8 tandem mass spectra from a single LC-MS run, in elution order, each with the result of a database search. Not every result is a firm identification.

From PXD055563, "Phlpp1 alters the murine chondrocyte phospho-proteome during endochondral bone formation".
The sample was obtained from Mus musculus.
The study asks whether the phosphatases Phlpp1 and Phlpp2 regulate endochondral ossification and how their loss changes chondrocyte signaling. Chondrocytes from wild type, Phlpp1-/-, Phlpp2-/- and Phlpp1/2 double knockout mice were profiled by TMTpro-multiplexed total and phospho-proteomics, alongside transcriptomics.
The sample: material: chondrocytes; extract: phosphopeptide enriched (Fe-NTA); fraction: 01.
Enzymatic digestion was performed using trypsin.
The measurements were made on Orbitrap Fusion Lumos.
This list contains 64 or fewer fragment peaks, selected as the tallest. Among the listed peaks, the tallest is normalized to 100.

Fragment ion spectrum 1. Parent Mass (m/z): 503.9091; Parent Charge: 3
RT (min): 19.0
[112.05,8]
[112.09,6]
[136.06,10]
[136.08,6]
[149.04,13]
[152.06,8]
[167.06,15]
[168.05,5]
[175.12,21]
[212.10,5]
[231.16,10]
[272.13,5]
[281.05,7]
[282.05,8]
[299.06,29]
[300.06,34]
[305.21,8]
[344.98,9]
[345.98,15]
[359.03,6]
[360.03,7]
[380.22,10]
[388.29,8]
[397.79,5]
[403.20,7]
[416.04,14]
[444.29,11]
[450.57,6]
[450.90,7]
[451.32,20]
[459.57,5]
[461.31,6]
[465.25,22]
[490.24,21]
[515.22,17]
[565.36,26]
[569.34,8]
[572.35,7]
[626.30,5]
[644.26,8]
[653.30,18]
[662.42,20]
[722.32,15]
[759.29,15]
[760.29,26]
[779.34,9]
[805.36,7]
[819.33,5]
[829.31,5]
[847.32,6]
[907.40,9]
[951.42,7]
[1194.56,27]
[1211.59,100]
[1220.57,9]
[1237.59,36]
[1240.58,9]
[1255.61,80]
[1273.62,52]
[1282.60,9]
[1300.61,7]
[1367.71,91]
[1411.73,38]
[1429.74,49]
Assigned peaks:
m/z 175.12: y1
m/z 403.20: y3
m/z 490.24: y4
m/z 653.30: y5
m/z 461.31: b1
m/z 231.16: b1²⁺
m/z 272.13: y2-NH3
m/z 722.32: y6-H3PO4
m/z 951.42: y8-H3PO4
m/z 572.35: b2-NH3
m/z 380.22: b4-H3PO4²⁺
m/z 112.09: imm R-NH3
m/z 136.08: imm Y
m/z 305.21: intact tag
Leading candidate: [TMTpro]-RQTS[Phospho]YSNNR
ID confidence: 0.85
Alternatives: none of these, 0.15
Measured neutral mass: 1508.705 Da

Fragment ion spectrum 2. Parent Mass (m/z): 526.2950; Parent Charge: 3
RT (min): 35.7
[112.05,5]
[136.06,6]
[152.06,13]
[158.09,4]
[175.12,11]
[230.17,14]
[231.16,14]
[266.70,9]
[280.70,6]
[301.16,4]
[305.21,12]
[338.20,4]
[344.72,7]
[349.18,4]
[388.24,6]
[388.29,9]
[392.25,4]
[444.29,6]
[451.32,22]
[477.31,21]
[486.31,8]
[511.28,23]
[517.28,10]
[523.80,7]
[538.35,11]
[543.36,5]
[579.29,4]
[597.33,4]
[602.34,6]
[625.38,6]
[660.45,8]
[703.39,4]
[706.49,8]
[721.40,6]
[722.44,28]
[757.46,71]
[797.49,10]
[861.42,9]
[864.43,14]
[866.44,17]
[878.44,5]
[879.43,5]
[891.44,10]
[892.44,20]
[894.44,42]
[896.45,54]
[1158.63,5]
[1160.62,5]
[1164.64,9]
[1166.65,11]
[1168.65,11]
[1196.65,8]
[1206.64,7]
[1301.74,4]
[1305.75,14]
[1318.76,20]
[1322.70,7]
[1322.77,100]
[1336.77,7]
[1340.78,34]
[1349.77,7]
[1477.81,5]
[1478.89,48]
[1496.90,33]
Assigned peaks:
m/z 451.32: y1
m/z 538.35: y2
m/z 625.38: y3
m/z 722.44: y4
m/z 231.16: b1²⁺
m/z 280.70: b2²⁺
m/z 344.72: b3²⁺
m/z 543.36: b2-NH3
m/z 757.46: b4-H3PO4
m/z 660.45: a3
m/z 305.21: intact tag
Leading candidate: [TMTpro]-RVQS[Phospho]PSSK[TMTpro]
ID confidence: 0.99
Measured neutral mass: 1575.863 Da

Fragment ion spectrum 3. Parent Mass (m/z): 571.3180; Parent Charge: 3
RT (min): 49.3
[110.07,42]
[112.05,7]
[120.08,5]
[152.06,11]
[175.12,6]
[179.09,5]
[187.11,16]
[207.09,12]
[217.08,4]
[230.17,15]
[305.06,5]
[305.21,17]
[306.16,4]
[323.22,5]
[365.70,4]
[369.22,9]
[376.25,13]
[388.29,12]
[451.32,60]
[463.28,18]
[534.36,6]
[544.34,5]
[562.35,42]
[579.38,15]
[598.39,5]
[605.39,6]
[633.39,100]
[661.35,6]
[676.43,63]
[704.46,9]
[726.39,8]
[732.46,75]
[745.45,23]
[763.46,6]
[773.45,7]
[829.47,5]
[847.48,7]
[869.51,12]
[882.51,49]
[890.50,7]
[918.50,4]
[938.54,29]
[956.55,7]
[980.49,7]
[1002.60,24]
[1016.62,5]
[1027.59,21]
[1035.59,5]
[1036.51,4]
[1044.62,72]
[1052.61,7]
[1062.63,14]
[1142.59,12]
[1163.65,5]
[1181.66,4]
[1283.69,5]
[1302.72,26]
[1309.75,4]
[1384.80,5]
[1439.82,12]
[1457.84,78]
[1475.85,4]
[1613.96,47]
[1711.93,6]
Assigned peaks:
m/z 451.32: y1
m/z 579.38: y2
m/z 676.43: y3
m/z 980.49: y5
m/z 376.25: b1
m/z 463.28: b2
m/z 562.35: b3
m/z 633.39: b4
m/z 732.46: b5
m/z 869.51: b6
m/z 1036.51: b7
m/z 745.45: y4-H3PO4
m/z 882.51: y5-H3PO4
m/z 1052.61: y7-H3PO4
m/z 544.34: b3-H2O
m/z 938.54: b7-H3PO4
m/z 1035.59: b8-H3PO4
m/z 1163.65: b9-H3PO4
m/z 534.36: a3
m/z 605.39: a4
m/z 704.46: a5
m/z 1711.93: precursor
m/z 187.11: int SV
m/z 305.06: int HS[Phospho]
m/z 110.07: imm H
m/z 305.21: intact tag
Leading candidate: [TMTpro]-ASVAVHS[Phospho]PQK[TMTpro]
ID confidence: 0.99
Measured neutral mass: 1710.932 Da

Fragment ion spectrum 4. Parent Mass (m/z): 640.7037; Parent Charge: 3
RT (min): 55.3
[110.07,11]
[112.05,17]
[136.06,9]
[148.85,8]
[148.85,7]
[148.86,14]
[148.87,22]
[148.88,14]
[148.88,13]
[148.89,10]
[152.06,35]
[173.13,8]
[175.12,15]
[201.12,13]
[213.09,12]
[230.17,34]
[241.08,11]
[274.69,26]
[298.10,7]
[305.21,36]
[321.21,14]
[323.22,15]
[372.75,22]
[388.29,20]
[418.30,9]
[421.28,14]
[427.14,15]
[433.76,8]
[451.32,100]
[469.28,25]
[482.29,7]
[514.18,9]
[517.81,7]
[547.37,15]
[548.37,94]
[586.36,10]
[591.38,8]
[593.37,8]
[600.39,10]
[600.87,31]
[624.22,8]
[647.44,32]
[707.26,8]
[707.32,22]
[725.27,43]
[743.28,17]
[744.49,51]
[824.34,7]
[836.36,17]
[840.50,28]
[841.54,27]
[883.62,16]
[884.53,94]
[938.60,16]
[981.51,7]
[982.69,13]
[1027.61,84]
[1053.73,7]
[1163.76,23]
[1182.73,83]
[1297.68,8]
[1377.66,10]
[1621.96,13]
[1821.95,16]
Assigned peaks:
m/z 451.32: y1
m/z 647.44: y3
m/z 744.49: y4
m/z 372.75: y4²⁺
m/z 841.54: y5
m/z 421.28: y5²⁺
m/z 938.60: y6
m/z 586.36: b3-NH3
m/z 884.53: b6-H3PO4
m/z 305.21: intact tag
Leading candidate: [TMTpro]-RAAPTT[Phospho]PPPPVK[TMTpro]
ID confidence: 0.65
Alternatives: [TMTpro]-RAAPT[Phospho]TPPPPVK[TMTpro], 0.15; [TMTpro]-RAAPTT[Phospho]PPPVPK[TMTpro], 0.10
Measured neutral mass: 1919.089 Da

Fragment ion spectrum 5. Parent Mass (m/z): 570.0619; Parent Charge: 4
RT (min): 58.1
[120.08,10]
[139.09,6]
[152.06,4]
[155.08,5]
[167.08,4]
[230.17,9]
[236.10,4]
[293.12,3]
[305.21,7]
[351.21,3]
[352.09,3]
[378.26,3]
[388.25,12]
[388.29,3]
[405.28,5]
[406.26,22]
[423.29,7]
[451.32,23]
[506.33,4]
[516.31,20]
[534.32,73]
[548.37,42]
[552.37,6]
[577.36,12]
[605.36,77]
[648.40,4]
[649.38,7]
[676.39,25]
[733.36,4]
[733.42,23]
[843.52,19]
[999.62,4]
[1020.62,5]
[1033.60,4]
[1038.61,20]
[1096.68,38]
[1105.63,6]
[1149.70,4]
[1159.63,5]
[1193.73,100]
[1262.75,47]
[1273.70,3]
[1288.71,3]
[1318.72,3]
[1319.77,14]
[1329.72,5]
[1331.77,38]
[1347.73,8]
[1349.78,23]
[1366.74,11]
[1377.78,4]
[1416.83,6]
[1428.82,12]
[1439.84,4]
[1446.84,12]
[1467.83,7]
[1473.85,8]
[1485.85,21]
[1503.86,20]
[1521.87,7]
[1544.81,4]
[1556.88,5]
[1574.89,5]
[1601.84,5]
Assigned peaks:
m/z 451.32: y1
m/z 548.37: y2
m/z 843.52: y5
m/z 999.62: y6
m/z 1096.68: y7
m/z 1193.73: y8
m/z 1544.81: y11
m/z 1601.84: y12
m/z 406.26: b1
m/z 534.32: b2
m/z 605.36: b3
m/z 676.39: b4
m/z 733.42: b5
m/z 1262.75: y9-H3PO4
m/z 1349.78: y10-H3PO4
m/z 1446.84: y11-H3PO4
m/z 1503.86: y12-H3PO4
m/z 1574.89: y13-H3PO4
m/z 516.31: b2-H2O
m/z 378.26: a1
m/z 506.33: a2
m/z 577.36: a3
m/z 648.40: a4
m/z 155.08: int GP
m/z 351.21: int PPR
m/z 352.09: int PSS[Phospho]
m/z 305.21: intact tag
Leading candidate: [TMTpro]-TQAAGPSS[Phospho]PPRPPTPK[TMTpro]
ID confidence: 0.85
Alternatives: [TMTpro]-TQAAGPS[Phospho]SPPRPPTPK[TMTpro], 0.10
The site of the modification is ambiguous.
Measured neutral mass: 2276.218 Da

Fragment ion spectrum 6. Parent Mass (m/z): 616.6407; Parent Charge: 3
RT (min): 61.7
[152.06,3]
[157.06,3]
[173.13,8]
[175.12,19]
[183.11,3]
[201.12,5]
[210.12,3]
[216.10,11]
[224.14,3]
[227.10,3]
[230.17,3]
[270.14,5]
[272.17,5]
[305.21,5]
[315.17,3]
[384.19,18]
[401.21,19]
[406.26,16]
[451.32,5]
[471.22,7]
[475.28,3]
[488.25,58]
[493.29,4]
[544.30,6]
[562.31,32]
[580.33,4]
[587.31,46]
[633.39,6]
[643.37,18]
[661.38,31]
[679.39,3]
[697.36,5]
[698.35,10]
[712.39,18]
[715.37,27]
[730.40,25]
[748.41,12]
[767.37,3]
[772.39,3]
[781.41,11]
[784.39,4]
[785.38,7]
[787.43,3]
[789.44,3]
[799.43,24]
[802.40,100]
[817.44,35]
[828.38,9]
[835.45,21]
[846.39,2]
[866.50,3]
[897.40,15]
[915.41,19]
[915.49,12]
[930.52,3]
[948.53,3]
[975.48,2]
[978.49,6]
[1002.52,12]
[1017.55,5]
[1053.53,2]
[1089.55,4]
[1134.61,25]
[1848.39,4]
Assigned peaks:
m/z 175.12: y1
m/z 401.21: y3
m/z 488.25: y4
m/z 587.31: y5
m/z 715.37: y6
m/z 802.40: y7
m/z 915.49: y8
m/z 1002.52: y9
m/z 1089.55: y10
m/z 406.26: b1
m/z 493.29: b2
m/z 846.39: b5
m/z 384.19: y3-NH3
m/z 471.22: y4-NH3
m/z 697.36: y6-H2O
m/z 698.35: y6-NH3
m/z 784.39: y7-H2O
m/z 785.38: y7-NH3
m/z 475.28: b2-H2O
m/z 562.31: b3-H3PO4
m/z 661.38: b4-H3PO4
m/z 748.41: b5-H3PO4
m/z 828.38: b5-H2O
m/z 835.45: b6-H3PO4
m/z 915.41: b6-H2O
m/z 948.53: b7-H3PO4
m/z 173.13: int SI-CO
m/z 183.11: int SI-H2O
m/z 201.12: int SI
m/z 216.10: int SQ
m/z 227.10: int PE
m/z 315.17: int SQV
m/z 305.21: intact tag
Leading candidate: [TMTpro]-TSS[Phospho]VSSISQVSPER
ID confidence: 0.75
Alternatives: [TMTpro]-TSSVS[Phospho]SISQVSPER, 0.20
The site of the modification is ambiguous.
Measured neutral mass: 1846.900 Da

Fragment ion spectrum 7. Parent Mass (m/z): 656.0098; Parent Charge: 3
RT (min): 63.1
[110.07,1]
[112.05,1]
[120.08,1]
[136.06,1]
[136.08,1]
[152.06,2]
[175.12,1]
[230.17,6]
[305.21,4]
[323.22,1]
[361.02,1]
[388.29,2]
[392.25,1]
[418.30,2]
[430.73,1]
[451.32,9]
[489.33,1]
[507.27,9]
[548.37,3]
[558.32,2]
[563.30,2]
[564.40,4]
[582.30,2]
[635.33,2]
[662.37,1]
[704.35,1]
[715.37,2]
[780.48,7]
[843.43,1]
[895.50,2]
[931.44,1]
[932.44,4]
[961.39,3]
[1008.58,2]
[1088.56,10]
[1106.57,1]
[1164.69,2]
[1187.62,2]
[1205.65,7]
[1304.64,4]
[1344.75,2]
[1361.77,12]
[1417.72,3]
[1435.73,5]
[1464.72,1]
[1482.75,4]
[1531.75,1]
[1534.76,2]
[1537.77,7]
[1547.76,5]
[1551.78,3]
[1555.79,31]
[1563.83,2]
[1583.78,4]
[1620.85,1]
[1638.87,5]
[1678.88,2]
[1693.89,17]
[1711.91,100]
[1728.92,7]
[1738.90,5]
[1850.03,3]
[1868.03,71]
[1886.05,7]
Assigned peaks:
m/z 451.32: y1
m/z 564.40: y2
m/z 780.48: y4
m/z 895.50: y5
m/z 1008.58: y6
m/z 1164.69: y7
m/z 392.25: b1
m/z 507.27: b2
m/z 635.33: b3
m/z 1361.77: y9-H3PO4
m/z 704.35: b4-H3PO4
m/z 430.73: b5-H3PO4²⁺
m/z 1088.56: b7-H3PO4
m/z 1304.64: b9-H3PO4
m/z 1417.72: b10-H3PO4
m/z 305.21: intact tag
Leading candidate: [TMTpro]-SDQS[Phospho]RLDSELK[TMTpro]
ID confidence: 0.99
Measured neutral mass: 1965.008 Da

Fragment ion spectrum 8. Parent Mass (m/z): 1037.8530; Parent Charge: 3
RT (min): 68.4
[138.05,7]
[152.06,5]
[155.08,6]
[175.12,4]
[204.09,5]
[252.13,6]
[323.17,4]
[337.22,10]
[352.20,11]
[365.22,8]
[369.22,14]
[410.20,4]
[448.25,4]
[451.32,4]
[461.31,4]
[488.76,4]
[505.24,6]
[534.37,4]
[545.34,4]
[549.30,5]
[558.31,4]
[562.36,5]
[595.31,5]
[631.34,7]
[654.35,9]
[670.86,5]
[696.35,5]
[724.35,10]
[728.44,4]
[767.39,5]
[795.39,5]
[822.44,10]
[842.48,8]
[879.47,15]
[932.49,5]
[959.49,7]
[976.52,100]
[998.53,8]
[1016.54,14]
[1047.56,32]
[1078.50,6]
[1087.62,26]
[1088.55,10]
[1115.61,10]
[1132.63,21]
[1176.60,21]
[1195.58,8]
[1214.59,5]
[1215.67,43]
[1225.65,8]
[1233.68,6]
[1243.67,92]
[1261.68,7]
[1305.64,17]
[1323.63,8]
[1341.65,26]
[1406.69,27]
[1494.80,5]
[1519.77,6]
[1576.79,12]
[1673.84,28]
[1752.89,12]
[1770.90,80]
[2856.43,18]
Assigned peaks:
m/z 175.12: y1
m/z 369.22: y3
m/z 654.35: y6
m/z 822.44: y8
m/z 879.47: y9
m/z 976.52: y10
m/z 488.76: y10²⁺
m/z 1047.56: y11
m/z 1176.60: y12
m/z 1305.64: y13
m/z 1406.69: y14
m/z 1519.77: y15
m/z 1576.79: y16
m/z 1673.84: y17
m/z 1770.90: y18
m/z 461.31: b1
m/z 562.36: b2
m/z 1341.65: b9
m/z 352.20: y3-NH3
m/z 959.49: y10-NH3
m/z 1752.89: y18-H2O
m/z 545.34: b2-NH3
m/z 728.44: b4-H3PO4
m/z 842.48: b5-H3PO4
m/z 505.24: b6-H2O²⁺
m/z 1016.54: b7-H3PO4
m/z 1115.61: b8-H3PO4
m/z 1195.58: b8-H2O
m/z 558.31: b8-H3PO4²⁺
m/z 1243.67: b9-H3PO4
m/z 1323.63: b9-H2O
m/z 670.86: b10-H3PO4²⁺
m/z 1494.80: b12-H3PO4
m/z 534.37: a2
m/z 155.08: int PG
m/z 252.13: int PPG
m/z 323.17: int QPP
m/z 365.22: int PPGL
m/z 410.20: int PGPAS
m/z 595.31: int PPGLTE
Leading candidate: [TMTpro]-RTPS[Phospho]NSSVQPPGLTEEAPGPASPTPPR
ID confidence: 0.60
Alternatives: [TMTpro]-RTPSNS[Phospho]SVQPPGLTEEAPGPASPTPPR, 0.25; [TMTpro]-RTPSNSS[Phospho]VQPPGLTEEAPGPASPTPPR, 0.15
The site of the modification is ambiguous.
Measured neutral mass: 3110.537 Da